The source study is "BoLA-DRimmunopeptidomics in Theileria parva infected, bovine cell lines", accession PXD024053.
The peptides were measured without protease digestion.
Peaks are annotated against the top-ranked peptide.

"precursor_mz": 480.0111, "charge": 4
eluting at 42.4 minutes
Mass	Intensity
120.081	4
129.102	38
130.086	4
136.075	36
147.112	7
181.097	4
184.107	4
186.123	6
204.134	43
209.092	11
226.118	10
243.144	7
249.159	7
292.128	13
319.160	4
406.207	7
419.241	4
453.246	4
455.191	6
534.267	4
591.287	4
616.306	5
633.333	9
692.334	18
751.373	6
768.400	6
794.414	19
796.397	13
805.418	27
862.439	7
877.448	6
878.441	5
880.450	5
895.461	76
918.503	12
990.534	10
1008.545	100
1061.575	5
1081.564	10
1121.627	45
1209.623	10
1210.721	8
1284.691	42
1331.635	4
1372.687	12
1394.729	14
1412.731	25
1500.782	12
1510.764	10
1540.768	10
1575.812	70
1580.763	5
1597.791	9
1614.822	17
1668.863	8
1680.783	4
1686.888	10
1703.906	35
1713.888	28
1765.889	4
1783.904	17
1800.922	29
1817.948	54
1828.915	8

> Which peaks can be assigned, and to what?
y1 +K (147.112); y2 +G (204.134); y3 +D (319.160); y7 (794.414); y8 +T (895.461); y9 +L (1008.545); y10 +L (1121.627); y11 +Y (1284.691); y13 +YQ (1575.812); y14 +K (1703.906); y15 +N (1817.948); b5 (633.333); b6 +Y (796.397); b14 (1713.888); y1-H2O (129.102); y1-NH3 (130.086); y8-H2O (877.448); y8-NH3 (878.441); y9-H2O (990.534); y12-H2O (1394.729); y14-NH3 (1686.888); y15-NH3 (1800.922); b5-NH3 (616.306); a2 (186.123); a6 (768.400); internal-NK (243.144); internal-YQ (292.128); internal-NKY (406.207); internal-RVY (419.241); internal-YQY (455.191); internal-NKYQ (534.267); Y immonium (136.075)

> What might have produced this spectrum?
VNKYQYLLTGRVYDGK (99%)